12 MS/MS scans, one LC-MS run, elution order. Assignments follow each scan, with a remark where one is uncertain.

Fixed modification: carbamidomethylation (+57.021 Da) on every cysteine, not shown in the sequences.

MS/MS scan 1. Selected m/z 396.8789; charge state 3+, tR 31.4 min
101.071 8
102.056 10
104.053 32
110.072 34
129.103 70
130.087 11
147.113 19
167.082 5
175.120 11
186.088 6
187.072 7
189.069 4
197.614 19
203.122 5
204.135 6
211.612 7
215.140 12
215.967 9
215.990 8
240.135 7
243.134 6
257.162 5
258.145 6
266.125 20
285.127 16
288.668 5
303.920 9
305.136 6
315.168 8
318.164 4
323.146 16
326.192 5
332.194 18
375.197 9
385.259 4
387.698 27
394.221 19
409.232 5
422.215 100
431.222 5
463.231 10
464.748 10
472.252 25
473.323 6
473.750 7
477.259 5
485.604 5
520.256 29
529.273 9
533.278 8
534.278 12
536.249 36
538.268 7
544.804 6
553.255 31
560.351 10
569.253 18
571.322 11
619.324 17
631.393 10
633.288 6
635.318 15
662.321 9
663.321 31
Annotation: 147.113 y1 | 473.323 y4 | 560.351 y5 | 631.393 y6 | 409.232 y8(2+) | 473.750 y9(2+) | 538.268 y10(2+) | 243.134 b2 | 129.103 y1-H2O | 130.087 y1-NH3 | 464.748 y9-H2O(2+) | 529.273 y10-H2O(2+) | 215.140 a2 | 102.056 E immonium
Peptide: LEEGEASGLRK - 0.90
Theoretical neutral mass: 1187.6146 Da; Cleavages seen: 7 of 10; Protein's organism: Mus musculus; Observed mass: 1187.615 Da; Order not fixed by the main ion series: G4-E5, G8-R10

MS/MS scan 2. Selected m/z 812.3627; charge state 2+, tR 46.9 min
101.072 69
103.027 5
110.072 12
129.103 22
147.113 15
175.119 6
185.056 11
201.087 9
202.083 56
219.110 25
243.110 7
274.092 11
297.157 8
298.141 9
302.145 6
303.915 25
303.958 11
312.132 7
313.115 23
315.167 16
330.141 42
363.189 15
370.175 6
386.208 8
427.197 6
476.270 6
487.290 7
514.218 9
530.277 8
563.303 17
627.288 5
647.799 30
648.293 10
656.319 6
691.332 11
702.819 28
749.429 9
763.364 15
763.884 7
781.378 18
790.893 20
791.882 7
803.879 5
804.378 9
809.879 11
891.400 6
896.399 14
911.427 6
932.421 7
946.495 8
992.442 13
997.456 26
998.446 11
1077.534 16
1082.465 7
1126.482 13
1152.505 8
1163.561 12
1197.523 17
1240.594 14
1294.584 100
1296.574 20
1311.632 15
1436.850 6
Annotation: 147.113 y1 | 363.189 y3 | 476.270 y4 | 563.303 y5 | 781.378 y7 | 896.399 y8 | 997.456 y9 | 1126.482 y10 | 1197.523 y11 | 1294.584 y12 | 647.799 y12(2+) | 202.083 b2 | 330.141 b3 | 427.197 b4 | 129.103 y1-H2O | 763.364 y7-H2O | 702.819 y13-H2O(2+) | 185.056 b2-NH3 | 312.132 b3-H2O | 313.115 b3-NH3 | 302.145 a3 | 201.087 int(AE) | 243.110 int(NQ) | 297.157 int(QPA) | 298.141 int(PAE) | 514.218 int(PAETD) | 101.072 Q immonium
Peptide: SNQPAETDSMSLSEK - 0.99
Theoretical neutral mass: 1622.7094 Da; Cleavages seen: 11 of 14; Protein's organism: Mus musculus; Observed mass: 1622.711 Da; Order not fixed by the main ion series: S1-N2, S9-M10, S13-E14

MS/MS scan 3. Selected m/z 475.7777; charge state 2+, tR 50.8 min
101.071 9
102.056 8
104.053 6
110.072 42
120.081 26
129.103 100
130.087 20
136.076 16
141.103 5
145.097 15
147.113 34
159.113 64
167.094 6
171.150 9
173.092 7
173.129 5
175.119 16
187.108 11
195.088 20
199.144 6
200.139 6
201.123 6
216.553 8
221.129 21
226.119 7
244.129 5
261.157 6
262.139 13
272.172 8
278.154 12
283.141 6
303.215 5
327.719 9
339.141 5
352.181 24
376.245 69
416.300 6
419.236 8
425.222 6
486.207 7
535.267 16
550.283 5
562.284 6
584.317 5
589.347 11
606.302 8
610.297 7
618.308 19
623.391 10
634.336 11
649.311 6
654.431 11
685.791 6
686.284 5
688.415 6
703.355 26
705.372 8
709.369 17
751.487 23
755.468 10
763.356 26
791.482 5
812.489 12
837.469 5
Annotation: 147.113 y1 | 610.297 y4 | 709.369 y5 | 837.469 y6 | 419.236 y6(2+) | 129.103 y1-H2O | 130.087 y1-NH3 | 136.076 Y immonium
Peptide: IKVWNYK - 0.85
Theoretical neutral mass: 949.5385 Da; Cleavages seen: 4 of 6; Protein's organism: Mus musculus; Observed mass: 949.541 Da; Order not fixed by the main ion series: W4-Y6

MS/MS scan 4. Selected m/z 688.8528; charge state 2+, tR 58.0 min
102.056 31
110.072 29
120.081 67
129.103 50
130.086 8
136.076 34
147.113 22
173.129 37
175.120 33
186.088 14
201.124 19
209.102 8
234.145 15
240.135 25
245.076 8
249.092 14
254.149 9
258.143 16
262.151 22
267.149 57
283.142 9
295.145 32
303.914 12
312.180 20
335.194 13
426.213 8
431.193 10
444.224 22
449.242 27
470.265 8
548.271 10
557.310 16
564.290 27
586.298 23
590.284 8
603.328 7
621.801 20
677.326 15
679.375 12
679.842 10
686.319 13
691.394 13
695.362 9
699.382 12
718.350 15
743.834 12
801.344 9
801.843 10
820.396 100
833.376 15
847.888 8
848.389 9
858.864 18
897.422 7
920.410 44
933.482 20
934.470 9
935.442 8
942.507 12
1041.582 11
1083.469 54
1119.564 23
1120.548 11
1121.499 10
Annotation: 175.120 y1 | 820.396 y7 | 933.482 y8 | 1119.564 y9 | 258.143 b2 | 444.224 b3 | 557.310 b4 | 240.135 b2-H2O | 426.213 b3-H2O | 102.056 a1 | 679.842 precursor-H2O(2+) | 136.076 Y immonium
Peptide: EKWLPYEAGQR - 0.90
Theoretical neutral mass: 1375.6884 Da; Cleavages seen: 4 of 10; Protein's organism: Mus musculus; Observed mass: 1375.691 Da; Order not fixed by the main ion series: E1-K2, P5-Q10

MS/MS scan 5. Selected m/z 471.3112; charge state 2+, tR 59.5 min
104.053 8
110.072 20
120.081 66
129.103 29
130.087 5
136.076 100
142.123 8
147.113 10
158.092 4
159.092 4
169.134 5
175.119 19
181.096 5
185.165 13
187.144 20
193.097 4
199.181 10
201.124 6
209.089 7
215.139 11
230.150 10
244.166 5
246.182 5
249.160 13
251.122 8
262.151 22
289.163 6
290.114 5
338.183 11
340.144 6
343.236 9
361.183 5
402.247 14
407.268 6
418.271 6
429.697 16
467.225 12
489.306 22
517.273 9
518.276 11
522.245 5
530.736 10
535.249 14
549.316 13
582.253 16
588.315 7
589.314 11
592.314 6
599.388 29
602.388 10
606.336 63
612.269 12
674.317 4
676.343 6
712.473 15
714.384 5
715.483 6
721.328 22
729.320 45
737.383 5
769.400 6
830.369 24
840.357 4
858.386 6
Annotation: 175.119 y1 | 599.388 y5 | 712.473 y6 | 230.150 b2 | 343.236 b3 | 158.092 y1-NH3
Peptide: TKLPLTLR - 0.90
Theoretical neutral mass: 940.6070 Da; Cleavages seen: 3 of 7; Protein's organism: Mus musculus; Observed mass: 940.608 Da; Order not fixed by the main ion series: T1-K2, P4-L7

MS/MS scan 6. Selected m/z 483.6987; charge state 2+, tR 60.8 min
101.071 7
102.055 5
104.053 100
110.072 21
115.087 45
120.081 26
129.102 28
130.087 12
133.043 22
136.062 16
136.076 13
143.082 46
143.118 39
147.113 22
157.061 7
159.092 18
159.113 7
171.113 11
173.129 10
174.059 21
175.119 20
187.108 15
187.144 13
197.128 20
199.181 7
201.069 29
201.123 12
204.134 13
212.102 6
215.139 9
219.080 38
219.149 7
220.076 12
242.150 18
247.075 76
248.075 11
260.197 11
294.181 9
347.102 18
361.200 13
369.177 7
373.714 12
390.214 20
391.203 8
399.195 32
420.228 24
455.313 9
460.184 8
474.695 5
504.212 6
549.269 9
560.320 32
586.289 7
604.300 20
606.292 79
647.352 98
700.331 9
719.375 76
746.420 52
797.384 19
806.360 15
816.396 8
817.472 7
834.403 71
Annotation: 175.119 y1 | 361.200 y2 | 604.300 y4 | 806.360 y6 | 586.289 y4-H2O | 133.043 a1 | 220.076 a2 | 474.695 precursor-H2O(2+) | 159.092 W immonium
Peptide: CSDGWWR - 0.90
Theoretical neutral mass: 965.3814 Da; Cleavages seen: 4 of 6; Observed mass: 965.383 Da; Order not fixed by the main ion series: S2-D3, G4-W5
Likely interfering peptide: MDLGECLK, 2+, precursor 483.23. Ions: 147.113 y1 | 247.075 b2 | 260.197 y2 | 420.228 y3 | 549.269 y4 | 606.292 y5 | 719.375 y6 | 834.403 y7

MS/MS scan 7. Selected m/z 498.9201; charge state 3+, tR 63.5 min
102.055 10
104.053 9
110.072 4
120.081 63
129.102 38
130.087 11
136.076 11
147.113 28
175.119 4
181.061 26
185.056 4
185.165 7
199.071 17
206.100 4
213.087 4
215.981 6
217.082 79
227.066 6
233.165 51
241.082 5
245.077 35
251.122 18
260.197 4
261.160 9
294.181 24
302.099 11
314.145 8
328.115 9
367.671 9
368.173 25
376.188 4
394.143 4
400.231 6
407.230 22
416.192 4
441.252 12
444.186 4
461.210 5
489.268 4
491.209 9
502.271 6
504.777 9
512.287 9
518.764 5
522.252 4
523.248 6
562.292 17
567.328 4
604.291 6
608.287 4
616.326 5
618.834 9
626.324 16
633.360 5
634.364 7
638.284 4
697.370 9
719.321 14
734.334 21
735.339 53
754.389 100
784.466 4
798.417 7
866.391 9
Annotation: 147.113 y1 | 260.197 y2 | 489.268 y4 | 504.777 y8(2+) | 562.292 y9(2+) | 618.834 y10(2+) | 129.102 y1-H2O | 130.087 y1-NH3 | 241.082 b2-H2O | 102.055 a1 | 136.076 Y immonium
Peptide: EELDSYRLDNIK - 0.90
Theoretical neutral mass: 1493.7362 Da; Cleavages seen: 6 of 11; Protein's organism: Mus musculus; Observed mass: 1493.738 Da; Order not fixed by the main ion series: S5-L8, D9-N10
Likely interfering peptide: DEGANAFFK, 2+, precursor 499.74. Ions: 245.077 b2 | 294.181 y2 | 302.099 b3 | 441.252 y3 | 512.287 y4 | 697.370 y6 | 754.389 y7

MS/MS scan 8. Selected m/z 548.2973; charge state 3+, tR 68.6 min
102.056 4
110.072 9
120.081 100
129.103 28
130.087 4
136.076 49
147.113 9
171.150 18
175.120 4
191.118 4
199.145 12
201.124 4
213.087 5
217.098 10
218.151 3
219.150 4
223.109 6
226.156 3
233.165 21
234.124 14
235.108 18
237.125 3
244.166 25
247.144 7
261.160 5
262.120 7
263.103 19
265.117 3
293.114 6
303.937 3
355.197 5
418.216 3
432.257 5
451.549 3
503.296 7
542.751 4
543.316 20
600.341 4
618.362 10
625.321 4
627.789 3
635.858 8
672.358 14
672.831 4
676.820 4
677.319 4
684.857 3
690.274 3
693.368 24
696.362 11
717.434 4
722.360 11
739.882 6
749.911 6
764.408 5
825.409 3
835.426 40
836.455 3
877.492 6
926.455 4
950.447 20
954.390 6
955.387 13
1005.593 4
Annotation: 147.113 y1 | 625.321 y5 | 696.362 y6 | 825.409 y7 | 926.455 y8 | 618.362 b5 | 717.434 b6 | 129.103 y1-H2O | 130.087 y1-NH3 | 600.341 b5-H2O | 739.882 b13-H2O(2+) | 102.056 E immonium | 136.076 Y immonium
Peptide: KNLYVVTEAYEVSK - 0.90
Theoretical neutral mass: 1641.8614 Da; Cleavages seen: 6 of 13; Observed mass: 1641.870 Da; Order not fixed by the main ion series: K1-V5, Y10-S13
Likely interfering peptide: FDYEGLEPK, 2+, precursor 549.26. Ions: 244.166 y2 | 263.103 b2 | 543.316 y5 | 672.358 y6 | 835.426 y7 | 950.447 y8

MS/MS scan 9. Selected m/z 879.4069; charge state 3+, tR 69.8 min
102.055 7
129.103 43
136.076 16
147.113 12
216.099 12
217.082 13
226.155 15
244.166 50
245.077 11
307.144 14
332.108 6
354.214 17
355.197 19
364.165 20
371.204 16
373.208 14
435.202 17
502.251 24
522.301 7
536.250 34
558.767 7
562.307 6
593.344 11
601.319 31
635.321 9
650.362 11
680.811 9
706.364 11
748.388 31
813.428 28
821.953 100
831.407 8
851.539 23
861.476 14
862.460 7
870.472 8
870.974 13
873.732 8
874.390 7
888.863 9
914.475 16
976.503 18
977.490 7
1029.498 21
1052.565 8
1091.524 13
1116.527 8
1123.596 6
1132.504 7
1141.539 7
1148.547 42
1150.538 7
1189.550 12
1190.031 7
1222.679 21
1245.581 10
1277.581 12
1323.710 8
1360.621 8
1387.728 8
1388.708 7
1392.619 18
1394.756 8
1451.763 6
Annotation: 873.732 precursor-NH3(3+) | 102.055 E immonium
Peptide: MKNSCIVCNMGHSNTEIDVASLR - 0.60
Observed mass: 2635.199 Da
Likely interfering peptide: DVRPITEQIAVTAGCK, 2+, precursor 879.46. Ions: 147.113 y1 | 307.144 y2 | 364.165 y3 | 371.204 b3 | 435.202 y4 | 536.250 y5 | 635.321 y6 | 1222.679 b11 | 1387.728 y13 | 1394.756 b13

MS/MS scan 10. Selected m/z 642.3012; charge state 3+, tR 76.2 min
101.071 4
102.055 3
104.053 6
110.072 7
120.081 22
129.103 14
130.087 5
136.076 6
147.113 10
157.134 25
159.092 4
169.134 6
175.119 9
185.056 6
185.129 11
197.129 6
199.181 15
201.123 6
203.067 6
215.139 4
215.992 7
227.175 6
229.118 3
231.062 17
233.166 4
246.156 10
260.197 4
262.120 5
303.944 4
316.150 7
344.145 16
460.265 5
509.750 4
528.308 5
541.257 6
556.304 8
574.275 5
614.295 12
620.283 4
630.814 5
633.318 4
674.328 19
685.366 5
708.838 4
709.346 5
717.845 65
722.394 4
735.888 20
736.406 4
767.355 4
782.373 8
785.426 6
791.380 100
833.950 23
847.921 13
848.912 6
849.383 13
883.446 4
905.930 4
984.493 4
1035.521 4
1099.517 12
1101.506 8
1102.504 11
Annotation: 175.119 y1 | 460.265 y3 | 509.750 y8(2+) | 574.275 y9(2+) | 630.814 y10(2+) | 674.328 y11(2+) | 717.845 y12(2+) | 791.380 y13(2+) | 847.921 y14(2+) | 231.062 b2 | 344.145 b3 | 708.838 y12-H2O(2+) | 782.373 y13-H2O(2+) | 203.067 a2 | 316.150 a3 | 201.123 int(SL) | 229.118 int(DI) | 102.055 E immonium | 120.081 F immonium
Peptide: DDIFSSLEEEGKDRER - 0.99
Theoretical neutral mass: 1923.8810 Da; Cleavages seen: 9 of 15; Protein's organism: Mus musculus; Observed mass: 1923.882 Da; Order not fixed by the main ion series: E9-D13, R14-E15

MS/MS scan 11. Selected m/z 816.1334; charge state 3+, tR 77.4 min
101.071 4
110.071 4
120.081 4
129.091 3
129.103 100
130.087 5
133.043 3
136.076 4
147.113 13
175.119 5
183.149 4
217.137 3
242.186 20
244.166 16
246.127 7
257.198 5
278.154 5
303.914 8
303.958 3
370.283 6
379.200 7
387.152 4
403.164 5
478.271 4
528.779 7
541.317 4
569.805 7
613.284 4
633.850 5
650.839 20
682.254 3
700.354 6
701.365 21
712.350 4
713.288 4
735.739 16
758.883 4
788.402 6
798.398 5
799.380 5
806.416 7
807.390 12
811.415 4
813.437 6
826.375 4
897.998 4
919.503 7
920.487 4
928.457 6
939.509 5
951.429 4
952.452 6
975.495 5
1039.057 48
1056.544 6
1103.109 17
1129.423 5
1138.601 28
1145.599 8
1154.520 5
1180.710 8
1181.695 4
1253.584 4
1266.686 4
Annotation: 147.113 y1 | 244.166 y2 | 700.354 y6 | 813.437 y7 | 928.457 y8 | 1138.601 y10 | 569.805 y10(2+) | 1266.686 y11 | 633.850 y11(2+) | 1039.057 y19(2+) | 1103.109 y20(2+) | 735.739 y20(3+) | 242.186 b2 | 370.283 b3 | 541.317 b10(2+) | 1180.710 b11 | 129.103 y1-H2O | 130.087 y1-NH3 | 613.284 int(PADITD)
Peptide: LKKPADITDVVKPIDLPTEEPK - 0.90
Theoretical neutral mass: 2445.3730 Da; Cleavages seen: 10 of 21; Observed mass: 2445.378 Da; Order not fixed by the main ion series: L1-K2, P4-V10, P13-I14, P17-E20

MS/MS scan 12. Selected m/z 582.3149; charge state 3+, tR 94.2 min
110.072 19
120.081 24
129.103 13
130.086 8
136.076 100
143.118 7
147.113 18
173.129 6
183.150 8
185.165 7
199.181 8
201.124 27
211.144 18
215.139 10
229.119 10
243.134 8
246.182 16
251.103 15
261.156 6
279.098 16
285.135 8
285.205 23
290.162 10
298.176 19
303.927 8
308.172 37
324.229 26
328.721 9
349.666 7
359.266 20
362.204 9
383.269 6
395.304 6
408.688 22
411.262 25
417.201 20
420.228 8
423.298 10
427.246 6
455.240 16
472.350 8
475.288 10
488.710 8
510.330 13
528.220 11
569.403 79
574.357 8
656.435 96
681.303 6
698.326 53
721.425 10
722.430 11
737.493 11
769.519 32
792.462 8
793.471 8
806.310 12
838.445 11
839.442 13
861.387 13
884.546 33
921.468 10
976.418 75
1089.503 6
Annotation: 147.113 y1 | 246.182 y2 | 359.266 y3 | 472.350 y4 | 569.403 y5 | 285.205 y5(2+) | 656.435 y6 | 328.721 y6(2+) | 769.519 y7 | 884.546 y8 | 308.172 b3 | 455.240 b4 | 698.326 b6 | 349.666 b6(2+) | 861.387 b7 | 976.418 b8 | 488.710 b8(2+) | 1089.503 b9 | 129.103 y1-H2O | 130.086 y1-NH3 | 290.162 b3-H2O | 681.303 b6-NH3 | 143.118 a2 | 427.246 a4 | 173.129 int(IS-CO) | 183.150 int(PL-CO) | 201.124 int(IS) | 211.144 int(PL) | 251.103 int(DY-CO) | 279.098 int(DY) | 285.135 int(HF) | 298.176 int(ISP) | 324.229 int(PLL) | 411.262 int(ISPL) | 423.298 int(PLLV) | 528.220 int(HFQD) | 110.072 H immonium | 120.081 F immonium | 136.076 Y immonium
Peptide: GIHFQDYDISPLLVK - 0.99
Theoretical neutral mass: 1743.9196 Da; Cleavages seen: 11 of 14; Protein's organism: Mus musculus; Observed mass: 1743.923 Da; Order not fixed by the main ion series: G1-H3, Q5-D6
Likely interfering peptide: LDERVPQIAFVITGGK, 3+, precursor 581.67. Ions: 229.119 b2 | 261.156 y3 | 362.204 y4 | 475.288 y5 | 574.357 y6 | 721.425 y7 | 792.462 y8 | 838.445 b7

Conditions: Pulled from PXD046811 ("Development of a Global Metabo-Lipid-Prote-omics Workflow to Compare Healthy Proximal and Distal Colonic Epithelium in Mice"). The specimen is from Mus musculus. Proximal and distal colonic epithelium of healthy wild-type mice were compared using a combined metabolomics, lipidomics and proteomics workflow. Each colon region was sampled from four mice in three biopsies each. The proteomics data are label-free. Experimental condition: genotype: wild type; health: healthy. Enzymatic digestion was performed using trypsin. The instrument was Q Exactive HF-X, and the fragmentation method was HCD.